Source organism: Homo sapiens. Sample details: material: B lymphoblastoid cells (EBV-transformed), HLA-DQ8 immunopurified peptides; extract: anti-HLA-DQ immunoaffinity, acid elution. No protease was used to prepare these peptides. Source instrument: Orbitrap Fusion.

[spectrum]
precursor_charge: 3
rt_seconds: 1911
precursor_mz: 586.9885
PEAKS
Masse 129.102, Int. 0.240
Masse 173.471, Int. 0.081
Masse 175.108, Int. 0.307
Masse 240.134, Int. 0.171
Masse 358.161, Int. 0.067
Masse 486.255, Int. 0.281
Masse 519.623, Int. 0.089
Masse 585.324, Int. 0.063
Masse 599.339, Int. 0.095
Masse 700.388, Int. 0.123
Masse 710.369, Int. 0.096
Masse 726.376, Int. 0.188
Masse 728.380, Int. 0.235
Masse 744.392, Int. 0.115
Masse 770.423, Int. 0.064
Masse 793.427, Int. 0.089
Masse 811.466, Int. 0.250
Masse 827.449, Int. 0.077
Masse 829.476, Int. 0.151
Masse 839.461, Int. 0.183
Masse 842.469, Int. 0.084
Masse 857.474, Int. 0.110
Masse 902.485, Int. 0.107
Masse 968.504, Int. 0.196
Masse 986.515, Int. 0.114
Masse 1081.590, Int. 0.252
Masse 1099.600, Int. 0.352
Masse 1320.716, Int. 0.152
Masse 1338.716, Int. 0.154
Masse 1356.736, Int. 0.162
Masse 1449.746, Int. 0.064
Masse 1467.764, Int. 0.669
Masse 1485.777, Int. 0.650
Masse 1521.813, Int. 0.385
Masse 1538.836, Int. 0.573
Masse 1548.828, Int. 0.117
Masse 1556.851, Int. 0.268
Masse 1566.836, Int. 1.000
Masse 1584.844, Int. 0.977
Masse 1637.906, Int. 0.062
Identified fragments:
ion	m/z
b13-H2O	1566.836
b13	1584.844
b12-H2O	1467.764
b12	1485.777
b9	1099.600
y2	175.108
int. KEEV	486.255
a13	1556.851
b9-H2O	1081.590
b8-H2O	968.504
b6-H2O	726.376
b7-H2O	839.461
b2-H2O	240.134
b11	1356.736
b11-H2O	1338.716
a7	829.476
b6	744.392
b8	986.515
b7	857.474
y8	902.485
b14 2+	842.469
int. EEV	358.161
Putative peptide: EKKEQTIEIKEEVVG, near certain, 99%
Matched intensity: 70%; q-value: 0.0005; Species: Homo sapiens